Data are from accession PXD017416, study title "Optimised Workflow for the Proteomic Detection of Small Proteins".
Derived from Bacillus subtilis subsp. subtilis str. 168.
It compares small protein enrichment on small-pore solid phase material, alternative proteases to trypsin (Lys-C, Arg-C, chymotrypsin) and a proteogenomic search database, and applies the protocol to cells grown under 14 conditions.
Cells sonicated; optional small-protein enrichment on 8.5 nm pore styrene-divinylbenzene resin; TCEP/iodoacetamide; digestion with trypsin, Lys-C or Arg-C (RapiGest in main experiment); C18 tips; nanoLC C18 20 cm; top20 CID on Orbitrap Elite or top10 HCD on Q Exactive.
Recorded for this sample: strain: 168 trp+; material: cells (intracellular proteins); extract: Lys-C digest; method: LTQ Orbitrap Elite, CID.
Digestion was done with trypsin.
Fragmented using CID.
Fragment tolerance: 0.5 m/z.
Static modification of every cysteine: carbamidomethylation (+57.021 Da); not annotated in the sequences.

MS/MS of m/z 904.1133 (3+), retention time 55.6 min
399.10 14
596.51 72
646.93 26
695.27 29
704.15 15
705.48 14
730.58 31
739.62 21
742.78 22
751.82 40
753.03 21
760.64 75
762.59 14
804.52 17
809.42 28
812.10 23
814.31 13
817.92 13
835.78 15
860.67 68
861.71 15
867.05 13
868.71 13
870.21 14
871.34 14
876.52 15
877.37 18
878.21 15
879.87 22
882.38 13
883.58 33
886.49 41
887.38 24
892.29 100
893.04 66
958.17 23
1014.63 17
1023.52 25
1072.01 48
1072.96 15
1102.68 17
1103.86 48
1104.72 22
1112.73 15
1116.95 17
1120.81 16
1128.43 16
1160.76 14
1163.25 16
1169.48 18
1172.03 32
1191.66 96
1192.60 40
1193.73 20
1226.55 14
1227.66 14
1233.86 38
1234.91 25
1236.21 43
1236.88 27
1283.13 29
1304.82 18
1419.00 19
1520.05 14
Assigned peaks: y7+ = 809.42; y9+ = 1023.52; y11+ = 1191.66; y11++ = 596.51; y12++ = 646.93; y13++ = 704.15; y14++ = 739.62; b10+ = 1120.81; b11+ = 1233.86; b12+ = 1304.82; b13+ = 1419.00; b14+ = 1520.05; b14++ = 760.64; b10-H2O+ = 1102.68; b16-H2O++ = 835.78; y11+ isotope = 1192.60
First choice: ELLNTLADHLLANTPADVEEAM(+15.99)GQ(+0.98)K - 65% or another sequence or form - 35%
Precursor neutral mass: 2709.318 Da